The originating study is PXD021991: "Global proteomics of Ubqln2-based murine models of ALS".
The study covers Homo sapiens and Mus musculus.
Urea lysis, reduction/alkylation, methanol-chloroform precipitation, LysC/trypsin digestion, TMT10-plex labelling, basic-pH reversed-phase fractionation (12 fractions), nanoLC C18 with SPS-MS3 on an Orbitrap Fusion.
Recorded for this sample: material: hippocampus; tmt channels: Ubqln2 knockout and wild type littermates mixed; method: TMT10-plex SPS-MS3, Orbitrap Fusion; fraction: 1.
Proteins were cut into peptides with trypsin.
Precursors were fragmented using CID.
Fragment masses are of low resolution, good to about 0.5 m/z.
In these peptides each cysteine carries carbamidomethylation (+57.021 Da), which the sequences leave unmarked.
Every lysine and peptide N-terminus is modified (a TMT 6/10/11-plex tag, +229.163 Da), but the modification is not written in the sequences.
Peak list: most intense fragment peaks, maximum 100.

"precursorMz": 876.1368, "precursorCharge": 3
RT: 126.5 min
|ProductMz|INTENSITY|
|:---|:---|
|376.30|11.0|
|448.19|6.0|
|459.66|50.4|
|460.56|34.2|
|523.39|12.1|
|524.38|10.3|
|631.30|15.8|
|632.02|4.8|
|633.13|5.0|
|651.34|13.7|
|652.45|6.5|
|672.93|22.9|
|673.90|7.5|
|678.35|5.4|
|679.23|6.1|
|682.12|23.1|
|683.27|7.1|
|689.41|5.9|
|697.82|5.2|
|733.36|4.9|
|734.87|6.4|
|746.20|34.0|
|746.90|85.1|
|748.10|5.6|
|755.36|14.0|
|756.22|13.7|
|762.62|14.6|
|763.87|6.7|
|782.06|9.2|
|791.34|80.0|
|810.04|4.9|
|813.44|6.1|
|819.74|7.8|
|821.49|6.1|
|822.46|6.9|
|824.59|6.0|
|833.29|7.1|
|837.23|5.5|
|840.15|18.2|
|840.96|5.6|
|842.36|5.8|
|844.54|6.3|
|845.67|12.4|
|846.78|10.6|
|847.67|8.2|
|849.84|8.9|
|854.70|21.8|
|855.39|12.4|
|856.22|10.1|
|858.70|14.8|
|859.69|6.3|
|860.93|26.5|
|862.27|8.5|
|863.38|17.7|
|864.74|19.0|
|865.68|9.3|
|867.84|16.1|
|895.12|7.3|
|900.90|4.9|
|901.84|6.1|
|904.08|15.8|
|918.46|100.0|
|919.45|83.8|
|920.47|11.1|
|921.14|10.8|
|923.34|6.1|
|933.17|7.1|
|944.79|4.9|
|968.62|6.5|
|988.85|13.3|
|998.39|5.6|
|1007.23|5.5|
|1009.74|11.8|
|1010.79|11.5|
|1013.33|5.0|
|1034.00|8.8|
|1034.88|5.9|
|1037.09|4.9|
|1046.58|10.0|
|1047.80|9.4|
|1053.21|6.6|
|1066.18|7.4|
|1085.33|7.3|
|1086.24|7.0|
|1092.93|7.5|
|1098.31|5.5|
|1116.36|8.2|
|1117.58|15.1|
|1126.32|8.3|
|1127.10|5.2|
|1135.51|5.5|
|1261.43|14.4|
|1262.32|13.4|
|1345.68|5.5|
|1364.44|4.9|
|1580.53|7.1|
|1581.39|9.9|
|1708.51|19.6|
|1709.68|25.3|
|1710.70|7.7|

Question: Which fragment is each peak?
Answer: y1 376.30, y2 523.39, y3 651.34, y5 821.49, y6 918.46, y6++ 459.66, y7 1046.58, y8 1117.58, b8 1098.31, b9 1261.43, b9++ 631.30, b10++ 682.12, b11++ 755.36, b12 1580.53, b12++ 791.34, b13++ 854.70, b16++ 988.85, b18++ 1126.32, b10-H2O++ 672.93, b12-H2O++ 782.06, b11-H2O++ or y4-H2O 746.20, y3 isotope 652.45, b9 isotope 1262.32

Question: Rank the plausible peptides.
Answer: LLDGIQDNYTFAQPGIQM(+15.99)K (confidence 0.99)

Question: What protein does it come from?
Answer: TBC1 domain family member 22A (TBC1D22A, Q8WUA7, Homo sapiens), residues 370 to 388 (shared; other genes: 1).

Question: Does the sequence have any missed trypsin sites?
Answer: No.

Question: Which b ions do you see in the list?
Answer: b8, b9, b10, b11, b12, b13, b16 and b18.